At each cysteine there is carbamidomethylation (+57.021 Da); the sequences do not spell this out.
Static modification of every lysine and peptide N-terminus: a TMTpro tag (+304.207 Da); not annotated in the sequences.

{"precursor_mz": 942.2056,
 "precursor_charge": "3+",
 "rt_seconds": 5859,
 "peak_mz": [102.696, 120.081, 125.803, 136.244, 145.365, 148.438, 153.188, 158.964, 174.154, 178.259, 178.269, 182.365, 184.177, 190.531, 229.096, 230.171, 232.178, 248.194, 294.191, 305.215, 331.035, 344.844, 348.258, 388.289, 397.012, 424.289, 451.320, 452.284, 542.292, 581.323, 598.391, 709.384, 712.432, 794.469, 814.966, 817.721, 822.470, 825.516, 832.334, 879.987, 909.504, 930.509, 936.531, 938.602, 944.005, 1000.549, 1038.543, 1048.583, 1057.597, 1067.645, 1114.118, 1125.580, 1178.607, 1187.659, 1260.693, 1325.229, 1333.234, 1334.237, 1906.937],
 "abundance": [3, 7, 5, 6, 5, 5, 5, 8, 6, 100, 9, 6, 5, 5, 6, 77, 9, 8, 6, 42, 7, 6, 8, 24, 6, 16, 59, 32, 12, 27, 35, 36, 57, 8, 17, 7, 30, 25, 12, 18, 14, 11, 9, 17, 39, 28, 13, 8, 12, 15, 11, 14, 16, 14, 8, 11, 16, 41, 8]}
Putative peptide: FEQLSESAKEELINFK 0.99
Modified residues: only the fixed ones | Molecular formula: C110[13C]21H209N23[15N]6O38 | Calculated monoisotopic mass: 2823.5840 Da | Error: +3.9 ppm | Share of listed intensity explained: 54% | Protein match: Sorting nexin-5 (Snx5, Q9D8U8) | Residues: 350-365 | Protein's organism: Mus musculus | Precursor neutral mass: 2823.595 Da
Annotated peaks: {"120.08": "imm F", "305.22": "cleaved tag", "424.29": "a1", "451.32": "y1", "452.28": "b1", "581.32": "b2", "598.39": "y2", "709.38": "b3", "712.43": "y3", "814.97": "b9 2+", "822.47": "b4", "825.52": "y4", "909.50": "b5", "936.53": "parent-NH3 3+", "938.60": "y5", "944.01": "b11 2+", "1000.55": "b12 2+", "1038.54": "b6", "1048.58": "b13-NH3 2+", "1067.65": "y6", "1114.12": "b14 2+", "1125.58": "b7", "1178.61": "b8-H2O", "1187.66": "b15 2+"}

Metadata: Sample origin: Mus musculus. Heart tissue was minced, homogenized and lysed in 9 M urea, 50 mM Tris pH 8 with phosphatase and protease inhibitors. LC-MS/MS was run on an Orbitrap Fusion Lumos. Proteolysis was carried out with trypsin. Fragmentation was carried out by HCD, with Orbitrap Fusion Lumos as the instrument.